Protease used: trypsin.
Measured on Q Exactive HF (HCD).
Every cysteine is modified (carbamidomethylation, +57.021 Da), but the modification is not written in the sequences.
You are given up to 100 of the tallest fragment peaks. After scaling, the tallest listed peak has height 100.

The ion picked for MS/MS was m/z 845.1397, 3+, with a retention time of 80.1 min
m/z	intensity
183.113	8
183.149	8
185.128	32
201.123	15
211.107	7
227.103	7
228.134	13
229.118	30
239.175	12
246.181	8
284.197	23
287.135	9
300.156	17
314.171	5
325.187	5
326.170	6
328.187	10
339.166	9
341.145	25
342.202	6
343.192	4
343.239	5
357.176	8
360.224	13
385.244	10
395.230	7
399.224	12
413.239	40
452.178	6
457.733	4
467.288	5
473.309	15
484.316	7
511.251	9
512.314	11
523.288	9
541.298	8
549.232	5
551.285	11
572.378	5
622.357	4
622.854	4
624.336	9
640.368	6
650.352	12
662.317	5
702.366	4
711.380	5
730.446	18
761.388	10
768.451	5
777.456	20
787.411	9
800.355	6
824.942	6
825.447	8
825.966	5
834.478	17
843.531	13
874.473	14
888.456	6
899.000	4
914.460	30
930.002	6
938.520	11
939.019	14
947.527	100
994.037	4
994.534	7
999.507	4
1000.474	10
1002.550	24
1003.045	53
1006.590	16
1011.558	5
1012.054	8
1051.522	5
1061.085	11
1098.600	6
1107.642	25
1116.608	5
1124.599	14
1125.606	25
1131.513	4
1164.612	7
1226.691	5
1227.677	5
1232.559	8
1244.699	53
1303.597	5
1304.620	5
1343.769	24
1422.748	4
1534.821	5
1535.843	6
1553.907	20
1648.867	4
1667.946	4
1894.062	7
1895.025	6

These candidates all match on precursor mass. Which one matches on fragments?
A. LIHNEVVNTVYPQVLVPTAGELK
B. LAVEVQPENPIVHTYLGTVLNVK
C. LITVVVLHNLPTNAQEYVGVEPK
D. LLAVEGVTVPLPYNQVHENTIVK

B

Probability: 99%
Peak labels:
y17^2+	947.527
y18-NH3^2+	1003.045
y11	1244.699
b4	413.239
b2	185.128
int. VE	229.118
y10	1107.642
int. PEN	341.145
y20^2+	1125.606
y18-H2O^2+	1002.550
y12	1343.769
b3	284.197
y14^2+	777.456
y14	1553.907
y7	730.446
y15^2+	834.478
int. AVE	300.156
y9	1006.590
y4	473.309
int. TV	201.123
y17-NH3^2+	939.019
y3	360.224
y8	843.531
int. VQ	228.134
int. PENPIV	650.352
int. AVEV	399.224
y17-H2O^2+	938.520
int. PENPI	551.285
y19^2+	1061.085
int. VEV	328.187
a4	385.244
int. EVQ-H2O	339.166
y2	246.181
int. TV-H2O	183.113
y18^2+ iso1	1012.054
int. EVQ	357.176
int. PE	227.103
b4-H2O	395.230
int. VE-H2O	211.107
b6	640.368
y20-H2O^2+	1116.608
y11-NH3	1227.677
int. VQP	325.187
y18^2+	1011.558
y11-H2O	1226.691
y5	572.378
int. PIVHTY	711.380
y14-H2O^2+	768.451
y15-NH3^2+	825.966
y16^2+	899.000
y11^2+	622.854
b6-H2O	622.357
y15	1667.946